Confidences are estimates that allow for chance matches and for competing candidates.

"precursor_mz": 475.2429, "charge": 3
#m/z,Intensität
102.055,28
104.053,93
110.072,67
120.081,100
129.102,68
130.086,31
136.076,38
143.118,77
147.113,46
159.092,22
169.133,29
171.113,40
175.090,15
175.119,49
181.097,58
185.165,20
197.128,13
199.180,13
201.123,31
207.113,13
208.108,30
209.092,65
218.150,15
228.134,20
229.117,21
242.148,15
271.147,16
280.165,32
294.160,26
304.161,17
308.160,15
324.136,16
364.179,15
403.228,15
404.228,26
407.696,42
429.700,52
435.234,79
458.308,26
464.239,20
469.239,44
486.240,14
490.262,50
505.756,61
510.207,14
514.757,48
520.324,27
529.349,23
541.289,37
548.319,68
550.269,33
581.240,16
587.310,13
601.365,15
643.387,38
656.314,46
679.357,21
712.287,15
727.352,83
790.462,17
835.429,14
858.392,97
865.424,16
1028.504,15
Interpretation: QPVAGIMADHWAK
Posterior probability: 99%
PTMs: none
Molecular formula: C64H98N18O17S
Calculated monoisotopic mass: 1422.7078 Da
Matched intensity: 63%
Backbone bonds with an ion: 10 of 12
Source protein: phosphoglucomutase (alpha-D-glucose-1,6-bisphosphate-dependent) (Pden_4423, A1BAE3)
Protein positions: 394-406
Measured neutral mass: 1422.707 Da
Fragment matches: 104.053 = immonium M | 110.072 = immonium H | 129.102 = y1-H2O+ | 130.086 = y1-NH3+ | 143.118 = internal VA-CO | 147.113 = y1+ | 159.092 = immonium W | 169.133 = internal PV-CO | 171.113 = internal VA | 197.128 = internal PV | 201.123 = y2-NH3+ | 208.108 = b2-H2O+ | 209.092 = b2-NH3+ | 218.150 = y2+ | 228.134 = internal VAG | 242.148 = internal AGI | 271.147 = y4++ | 308.160 = b3-NH3+ | 364.179 = y6++ | 404.228 = y3+ | 429.700 = y7++ | 435.234 = b5-H2O+ | 469.239 = prec-H2O+++ | 486.240 = y8++ | 510.207 = internal ADHW | 514.757 = y9++ | 541.289 = y4+ | 548.319 = b6-H2O+ | 550.269 = y10++ | 656.314 = y5+ | 679.357 = b7-H2O+ | 727.352 = y6+ | 858.392 = y7+ | 865.424 = b9-H2O+ | 1028.504 = y9+

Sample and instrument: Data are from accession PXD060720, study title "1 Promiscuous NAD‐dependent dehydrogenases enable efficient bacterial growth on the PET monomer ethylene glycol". The sample was taken from Paracoccus denitrificans SD1. Digest: trypsin. How were the spectra acquired? On Orbitrap Exploris 480, using HCD.